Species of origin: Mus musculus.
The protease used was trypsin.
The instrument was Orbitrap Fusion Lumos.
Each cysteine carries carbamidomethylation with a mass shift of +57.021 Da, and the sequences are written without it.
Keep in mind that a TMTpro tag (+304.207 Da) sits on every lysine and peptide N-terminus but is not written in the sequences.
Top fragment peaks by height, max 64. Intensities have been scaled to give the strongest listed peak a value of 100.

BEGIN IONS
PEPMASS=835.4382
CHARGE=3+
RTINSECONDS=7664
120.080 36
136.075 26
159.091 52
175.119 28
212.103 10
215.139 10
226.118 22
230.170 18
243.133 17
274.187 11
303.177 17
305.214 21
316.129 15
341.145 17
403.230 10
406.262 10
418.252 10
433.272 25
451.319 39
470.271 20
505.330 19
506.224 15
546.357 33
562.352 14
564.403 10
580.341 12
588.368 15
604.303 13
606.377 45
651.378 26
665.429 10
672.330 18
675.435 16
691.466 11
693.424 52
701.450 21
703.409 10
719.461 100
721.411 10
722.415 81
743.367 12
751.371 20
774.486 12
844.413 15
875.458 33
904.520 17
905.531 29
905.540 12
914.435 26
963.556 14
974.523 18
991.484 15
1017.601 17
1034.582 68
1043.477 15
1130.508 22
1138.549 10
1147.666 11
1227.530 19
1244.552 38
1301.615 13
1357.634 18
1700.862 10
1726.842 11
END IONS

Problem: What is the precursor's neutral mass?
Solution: Neutral mass = 3 × (m/z − 1.00728) = 2503.293 Da.

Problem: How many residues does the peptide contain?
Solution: 18 amino acid residues.

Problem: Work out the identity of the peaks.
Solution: 175.119: y(1) +R; 303.177: y(2) +Q; 604.303: y(5) +TAE; 751.371: y(6) +F; 914.435: y(7) +Y; 1043.477: y(8) +E; 1130.508: y(9) +S; 1244.552: y(10) +N; 1357.634: y(11) +I; 406.262: b(1) +T; 505.330: b(2) +V; 606.377: b(3) +T; 719.461: b(4) +I; 905.540: b(5) +W; 1034.582: b(6) +E; 1147.666: b(7) +I; 1227.530: y(10)-NH3; 991.484: y(16)-H2O++; 588.368: b(3)-H2O; 701.450: b(4)-H2O; 691.466: a(4); 215.139: int TI; 243.133: int EI; 316.129: int WE; 120.080: Imm-F; 136.075: Imm-Y; 159.091: Imm-W; 305.214: whole tag

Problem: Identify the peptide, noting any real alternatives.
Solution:
1. TVTIWEIINSEYFTAEQR | 0.99
Likely interfering peptide: AGFAALQLEYFFTAGPDEVR/3 at m/z 836.10, with 274.187: y(2); 403.230: y(3); 433.272: b(2); 580.341: b(3); 651.378: b(4); 672.330: y(6); 722.415: b(5); 743.367: y(7); 844.413: y(8); 963.556: b(7); 1138.549: y(10); 1301.615: y(11)